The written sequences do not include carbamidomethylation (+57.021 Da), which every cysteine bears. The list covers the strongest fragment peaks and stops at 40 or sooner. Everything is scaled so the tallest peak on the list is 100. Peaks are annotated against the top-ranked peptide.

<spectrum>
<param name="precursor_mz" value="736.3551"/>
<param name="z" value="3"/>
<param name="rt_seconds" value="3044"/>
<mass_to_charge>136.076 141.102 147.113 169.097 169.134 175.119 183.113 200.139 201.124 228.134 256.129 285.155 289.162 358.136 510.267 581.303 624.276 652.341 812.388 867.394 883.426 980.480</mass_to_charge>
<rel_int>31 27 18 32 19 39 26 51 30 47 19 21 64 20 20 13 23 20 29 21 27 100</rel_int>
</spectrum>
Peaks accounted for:
175.119 y1 +R
812.388 y8
883.426 y9 +A
980.480 y10 +P
358.136 b5
867.394 b12
256.129 PAS internal
285.155 AAAA internal
Assignment: GGGDAPGAAAAAAAAFPASAASFSSR
Confidence in the match: about even
Could also be: n/a
Observed mass: 2206.043 Da

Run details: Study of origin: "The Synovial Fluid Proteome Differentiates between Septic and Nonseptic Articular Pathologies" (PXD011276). In terms of species, the sample is from Equus caballus. The sample: material: synovial fluid; health: healthy; collection: post mortem, abattoir; extract: ProteoMiner low-abundance protein enrichment, on-bead tryptic digest. Digested with trypsin. Instrument for these spectra: Q Exactive.